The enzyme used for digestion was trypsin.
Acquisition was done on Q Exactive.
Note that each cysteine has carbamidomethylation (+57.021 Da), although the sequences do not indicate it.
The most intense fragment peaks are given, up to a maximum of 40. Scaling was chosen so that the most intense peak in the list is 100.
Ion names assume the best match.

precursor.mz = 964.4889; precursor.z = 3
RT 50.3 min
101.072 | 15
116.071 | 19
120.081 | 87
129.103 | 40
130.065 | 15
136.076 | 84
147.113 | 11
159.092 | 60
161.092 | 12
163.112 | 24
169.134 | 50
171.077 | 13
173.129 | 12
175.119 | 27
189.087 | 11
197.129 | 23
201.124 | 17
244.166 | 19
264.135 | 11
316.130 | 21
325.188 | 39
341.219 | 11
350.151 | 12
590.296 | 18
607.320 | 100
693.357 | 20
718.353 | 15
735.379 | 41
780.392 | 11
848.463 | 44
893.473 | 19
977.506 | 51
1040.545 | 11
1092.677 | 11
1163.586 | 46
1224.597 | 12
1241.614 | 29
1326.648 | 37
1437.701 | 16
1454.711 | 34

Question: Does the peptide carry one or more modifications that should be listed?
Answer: No, nothing to report.

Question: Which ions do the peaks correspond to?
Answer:
  175.119 y1 +R
  607.320 y5
  735.379 y6 +Q
  848.463 y7 +I
  977.506 y8 +E
  1163.586 y9 +W
  1326.648 y10 +Y
  1454.711 y11 +Q
  693.357 b7
  780.392 b8 +S
  893.473 b9 +L
  1040.545 b10 +F
  1241.614 b12 +SN
  590.296 y5-NH3
  718.353 y6-NH3
  1224.597 b12-NH3
  161.092 int. ST-CO
  169.134 int. PV-CO
  171.077 int. ST-H2O
  173.129 int. SL-CO
  189.087 int. ST
  197.129 int. PV
  201.124 int. SL
  316.130 int. WE
  325.188 int. PVQ
  350.151 int. YW
  101.072 Q immonium
  120.081 F immonium
  136.076 Y immonium
  159.092 W immonium

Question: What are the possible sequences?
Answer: {"KASYSGVSLFSNPVQYWEIQPSTFR": "high, 99%"}

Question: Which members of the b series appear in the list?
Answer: b7, b8, b9, b10 and b12.

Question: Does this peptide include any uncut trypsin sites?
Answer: 1 in total, after K1.